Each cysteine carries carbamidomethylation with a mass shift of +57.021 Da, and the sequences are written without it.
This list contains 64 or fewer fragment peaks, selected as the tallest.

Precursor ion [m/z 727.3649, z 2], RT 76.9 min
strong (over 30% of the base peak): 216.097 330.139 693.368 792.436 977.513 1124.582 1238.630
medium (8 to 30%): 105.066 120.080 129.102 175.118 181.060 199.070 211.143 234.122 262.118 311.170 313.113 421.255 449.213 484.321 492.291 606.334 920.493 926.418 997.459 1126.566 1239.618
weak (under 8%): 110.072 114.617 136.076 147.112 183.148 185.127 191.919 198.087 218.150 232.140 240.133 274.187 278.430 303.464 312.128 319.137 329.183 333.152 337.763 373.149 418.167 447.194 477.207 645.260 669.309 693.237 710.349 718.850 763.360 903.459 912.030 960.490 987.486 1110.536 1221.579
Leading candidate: SQNFGQVSNAFVR - 99%
Mods: none | Formula: C63H96N20O20 | Precursor mass error: +2.9 ppm | Bonds covered: 11 of 12 | Residues whose order the peaks leave open: S1-Q2
Identified fragments: y1 = 175.12; y2 = 274.19; y3 = 421.26; y4 = 492.29; y5 = 606.33; y6 = 693.37; y7 = 792.44; y8 = 920.49; y9 = 977.51; y10 = 1124.58; y11 = 1238.63; b2 = 216.10; b3 = 330.14; b4 = 477.21; y8-NH3 = 903.46; y9-NH3 = 960.49; b2-H2O = 198.09; b2-NH3 = 199.07; b3-H2O = 312.13; b3-NH3 = 313.11; b6-NH3 = 645.26; a4 = 449.21; parent-NH3 2+ = 718.85; internal NF-CO = 234.12; internal NF = 262.12; internal NFG = 319.14; internal QNFG = 447.19; imm F = 120.08

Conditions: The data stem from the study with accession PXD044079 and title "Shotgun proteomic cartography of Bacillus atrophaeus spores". Biological source: Bacillus atrophaeus ATCC 9372. Recorded for this sample: strain: ATCC 9372; material: spores; extract: SDS-PAGE single band, trypsin digest. The digest was prepared with trypsin. The instrument was Q Exactive HF.